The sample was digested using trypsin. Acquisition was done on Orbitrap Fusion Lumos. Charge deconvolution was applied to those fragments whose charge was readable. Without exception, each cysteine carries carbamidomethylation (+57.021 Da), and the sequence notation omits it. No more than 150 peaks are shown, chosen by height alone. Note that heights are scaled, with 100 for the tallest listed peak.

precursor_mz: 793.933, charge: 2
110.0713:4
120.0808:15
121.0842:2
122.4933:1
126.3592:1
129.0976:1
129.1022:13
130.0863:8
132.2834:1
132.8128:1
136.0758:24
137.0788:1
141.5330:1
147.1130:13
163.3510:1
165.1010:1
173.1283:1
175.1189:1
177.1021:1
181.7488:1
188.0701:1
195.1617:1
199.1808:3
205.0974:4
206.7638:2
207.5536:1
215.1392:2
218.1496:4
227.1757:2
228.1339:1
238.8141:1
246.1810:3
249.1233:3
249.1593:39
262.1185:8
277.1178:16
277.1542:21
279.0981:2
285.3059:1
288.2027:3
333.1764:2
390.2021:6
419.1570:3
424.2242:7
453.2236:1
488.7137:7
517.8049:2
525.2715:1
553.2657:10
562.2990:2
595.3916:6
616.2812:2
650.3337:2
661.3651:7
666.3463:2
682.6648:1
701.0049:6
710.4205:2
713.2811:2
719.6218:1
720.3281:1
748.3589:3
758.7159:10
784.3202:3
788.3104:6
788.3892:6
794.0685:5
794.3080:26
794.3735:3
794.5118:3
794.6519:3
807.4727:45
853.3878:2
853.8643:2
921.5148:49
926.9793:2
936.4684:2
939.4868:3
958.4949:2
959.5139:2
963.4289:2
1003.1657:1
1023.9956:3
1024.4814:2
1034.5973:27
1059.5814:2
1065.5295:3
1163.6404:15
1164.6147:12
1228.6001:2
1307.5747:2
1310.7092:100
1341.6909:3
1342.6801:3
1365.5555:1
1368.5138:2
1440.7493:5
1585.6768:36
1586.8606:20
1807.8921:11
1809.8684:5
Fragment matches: 147.1130 y1+ +K, 246.1810 y2+ +V, 595.3916 y5+ +HVL, 710.4205 y6+ +D, 807.4727 y7+ +P, 921.5148 y8+ +N, 1034.5973 y9+ +L, 517.8049 y9++, 1163.6404 y10+ +E, 1310.7092 y11+ +F, 277.1542 b2+ +YI, 424.2242 b3+ +F, 553.2657 b4+ +E, 666.3463 b5+ +L, 1228.6001 b10+, 1341.6909 b11+ +L, 1440.7493 b12+ +V, 129.1022 y1-H2O+, 130.0863 y1-NH3+, 249.1593 a2+, 525.2715 a4+, 1586.8606 p+, 228.1339 int(LN), 249.1233 int(FE-CO), 277.1178 int(FE), 390.2021 int(IFE), 562.2990 int(PDHVL), 661.3651 int(PDHVLV), 110.0713 imm(H), 120.0808 imm(F), 136.0758 imm(Y), 121.0842 imm(F) iso1, 137.0788 imm(Y) iso1
Candidates:
  YIFELNPDHVLVK, 0.99
Molecular formula: C76H115N17O20
Monoisotopic mass: 1585.8504 Da
Explained intensity: 66%
Bond coverage: 10 of 12
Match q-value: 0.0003
Measured neutral mass: 1585.851 Da